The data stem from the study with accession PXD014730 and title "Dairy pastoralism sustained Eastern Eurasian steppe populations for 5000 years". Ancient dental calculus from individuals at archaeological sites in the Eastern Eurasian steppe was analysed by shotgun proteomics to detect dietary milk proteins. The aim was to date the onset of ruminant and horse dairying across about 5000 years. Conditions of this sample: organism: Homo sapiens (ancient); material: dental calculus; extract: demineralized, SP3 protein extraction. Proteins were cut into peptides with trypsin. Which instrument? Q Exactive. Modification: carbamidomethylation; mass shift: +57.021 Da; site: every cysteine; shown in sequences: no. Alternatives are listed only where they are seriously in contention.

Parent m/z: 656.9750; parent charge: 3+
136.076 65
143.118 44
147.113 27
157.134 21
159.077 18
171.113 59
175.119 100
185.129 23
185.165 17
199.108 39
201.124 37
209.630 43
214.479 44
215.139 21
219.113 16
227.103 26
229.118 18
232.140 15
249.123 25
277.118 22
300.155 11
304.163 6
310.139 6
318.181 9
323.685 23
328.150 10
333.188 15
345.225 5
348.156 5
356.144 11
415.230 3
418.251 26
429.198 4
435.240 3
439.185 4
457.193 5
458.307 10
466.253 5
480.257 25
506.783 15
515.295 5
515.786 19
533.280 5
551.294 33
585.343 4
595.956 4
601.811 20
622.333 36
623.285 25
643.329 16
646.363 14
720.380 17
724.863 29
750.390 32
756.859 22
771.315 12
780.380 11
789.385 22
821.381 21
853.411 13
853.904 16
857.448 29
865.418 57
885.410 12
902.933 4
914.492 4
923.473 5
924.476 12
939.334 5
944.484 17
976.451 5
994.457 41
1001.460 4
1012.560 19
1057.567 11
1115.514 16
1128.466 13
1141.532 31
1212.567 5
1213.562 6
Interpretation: TPEEYM(ox)GDVIGDLN(deam)SRR (firm)
PTMs: oxidation on M6 and deamidation on N14 | Theoretical neutral mass: 1967.8895 Da | Bonds covered: 11 of 16 | Measured neutral mass: 1967.903 Da
Explained peaks:
mz,ion
136.076,immonium Y
171.113,a(2)
175.119,y(1)
199.108,b(2)
209.630,y(3)(2+)
300.155,a(3)
310.139,b(3)-H2O
323.685,y(5)(2+)
328.150,b(3)
356.144,internal-PEE
418.251,y(3)
429.198,a(4)
439.185,b(4)-H2O
457.193,b(4)
466.253,y(8)(2+)
506.783,y(9)-H2O(2+)
515.786,y(9)(2+)
533.280,y(4)
601.811,y(11)(2+)
623.285,y(16)(3+)
646.363,y(5)
724.863,y(13)-CH4SO(2+)
756.859,y(13)(2+)
789.385,y(14)-CH4SO(2+)
821.381,y(14)(2+)
939.334,b(8)
1012.560,y(9)-H2O